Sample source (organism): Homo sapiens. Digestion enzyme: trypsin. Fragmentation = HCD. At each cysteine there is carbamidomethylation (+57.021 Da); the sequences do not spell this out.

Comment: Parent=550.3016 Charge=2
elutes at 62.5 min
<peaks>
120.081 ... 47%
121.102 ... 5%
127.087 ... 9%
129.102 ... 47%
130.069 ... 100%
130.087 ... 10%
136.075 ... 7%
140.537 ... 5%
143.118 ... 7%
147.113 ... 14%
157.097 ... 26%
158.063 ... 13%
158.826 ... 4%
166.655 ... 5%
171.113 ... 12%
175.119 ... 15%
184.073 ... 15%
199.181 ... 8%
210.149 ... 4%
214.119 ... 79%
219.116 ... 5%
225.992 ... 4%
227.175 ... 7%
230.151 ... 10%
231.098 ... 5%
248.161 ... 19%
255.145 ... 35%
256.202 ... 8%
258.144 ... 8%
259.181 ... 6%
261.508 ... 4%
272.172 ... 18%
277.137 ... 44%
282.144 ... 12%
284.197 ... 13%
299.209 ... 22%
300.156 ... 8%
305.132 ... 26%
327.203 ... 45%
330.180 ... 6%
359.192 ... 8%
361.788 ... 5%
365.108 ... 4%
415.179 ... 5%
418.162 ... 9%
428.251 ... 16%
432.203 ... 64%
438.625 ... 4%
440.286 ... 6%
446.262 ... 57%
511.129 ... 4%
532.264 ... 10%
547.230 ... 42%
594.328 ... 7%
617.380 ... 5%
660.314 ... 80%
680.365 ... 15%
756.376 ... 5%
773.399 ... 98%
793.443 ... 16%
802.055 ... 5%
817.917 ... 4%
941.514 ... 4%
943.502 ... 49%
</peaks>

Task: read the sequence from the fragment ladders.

At charge 2+, a precursor m/z of 550.3016 gives a neutral mass of 1098.589 Da.

y fragments, read from the C-terminus, starting with one water and one proton (19.018):
y1 175.119: +156.101 = R
y2 272.172: +97.053 = P
y3 432.203: +160.031 = C(+57.02)
y4 547.230: +115.027 = D
y5 660.314: +113.084 = L/I
y6 773.399: +113.085 = L/I
y8 943.502: +170.103 = a gap, perhaps A + V, or G + L/I
Remaining mass between the last y ion and MH+: 156.09 = a gap, perhaps R, or G + V

b series from the N-terminal end, starting value H+ (1.007):
b? 157.097: +156.090 = a gap, perhaps R, or G + V
b? 214.119: +57.022 = G
b? 327.203: +113.084 = L/I
b? 440.286: +113.083 = L/I

Together the steps give [gap 156.090]GLLLDCPR, with each open stretch written as its mass. Mass does not tell L from I, so L stands for either.

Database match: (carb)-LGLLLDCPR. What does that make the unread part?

156.090 = (carb)-L (calculated 156.090)
Peptide mass: 1098.586 Da (calculated).

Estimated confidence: 99%
Assignments:
- a1, 129.10
- int GL-CO, 143.12
- b1, 157.10
- int GL, 171.11
- y1, 175.12
- int LL-CO, 199.18
- b2, 214.12
- int LL, 227.18
- y2-NH3, 255.15
- y2, 272.17
- int GLL, 284.20
- a3, 299.21
- b3, 327.20
- y3-NH3, 415.18
- y3, 432.20
- b4, 440.29
- y4, 547.23
- y5, 660.31
- y6-NH3, 756.38
- y6, 773.40
- y8, 943.50